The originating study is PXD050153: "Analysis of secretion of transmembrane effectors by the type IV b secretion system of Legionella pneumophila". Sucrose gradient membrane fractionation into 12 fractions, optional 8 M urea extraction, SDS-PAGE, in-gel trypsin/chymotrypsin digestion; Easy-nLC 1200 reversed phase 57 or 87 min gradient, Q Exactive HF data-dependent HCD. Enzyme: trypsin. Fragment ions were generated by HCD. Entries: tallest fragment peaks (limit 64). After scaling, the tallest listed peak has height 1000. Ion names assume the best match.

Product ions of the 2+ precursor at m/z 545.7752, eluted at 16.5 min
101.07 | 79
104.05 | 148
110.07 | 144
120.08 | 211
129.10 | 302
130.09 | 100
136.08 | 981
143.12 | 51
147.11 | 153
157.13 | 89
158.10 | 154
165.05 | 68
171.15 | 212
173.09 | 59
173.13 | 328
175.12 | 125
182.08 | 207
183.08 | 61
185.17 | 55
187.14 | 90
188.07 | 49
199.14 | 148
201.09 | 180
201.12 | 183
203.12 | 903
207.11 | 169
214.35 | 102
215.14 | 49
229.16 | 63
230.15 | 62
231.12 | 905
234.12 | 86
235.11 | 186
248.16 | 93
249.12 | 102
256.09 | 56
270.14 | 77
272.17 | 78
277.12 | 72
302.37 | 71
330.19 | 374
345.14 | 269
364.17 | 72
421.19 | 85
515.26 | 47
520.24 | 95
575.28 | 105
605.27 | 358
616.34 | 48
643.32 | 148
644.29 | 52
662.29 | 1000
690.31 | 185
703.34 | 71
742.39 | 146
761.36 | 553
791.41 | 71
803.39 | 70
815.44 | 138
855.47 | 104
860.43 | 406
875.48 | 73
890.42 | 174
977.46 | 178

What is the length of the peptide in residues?
A total of 11 residues.

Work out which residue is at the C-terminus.
K (lysine).

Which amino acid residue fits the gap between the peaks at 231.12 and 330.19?
Measured gap 99.07 versus residue mass 99.07: a match to valine (V).

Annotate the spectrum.
147.11 y1 +K, 364.17 y3 +C[Carbamidomethyl]G, 421.19 y4 +G, 605.27 y6 +PS, 662.29 y7 +G, 761.36 y8 +V, 860.43 y9 +V, 231.12 b2 +MV, 330.19 b3 +V, 129.10 y1-H2O, 130.09 y1-NH3, 644.29 y7-H2O, 203.12 a2, 171.15 internal VV-CO, 199.14 internal VV, 104.05 immonium M

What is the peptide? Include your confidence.
MVVVGPSGC[Carbamidomethyl]GK, probability 99%

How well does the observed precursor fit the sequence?
The calculated m/z is 545.7728, so the error is +4.4 ppm.

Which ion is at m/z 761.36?
Assignment for m/z 761.36: y8, i.e. the last 8 residues (VGPSGCGK), charge 1+.

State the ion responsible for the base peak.
m/z 662.29 is assigned as y7, that is, the last 7 residues (GPSGCGK), charge 1+.

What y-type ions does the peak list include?
y1, y3, y4, y6, y7, y8 and y9.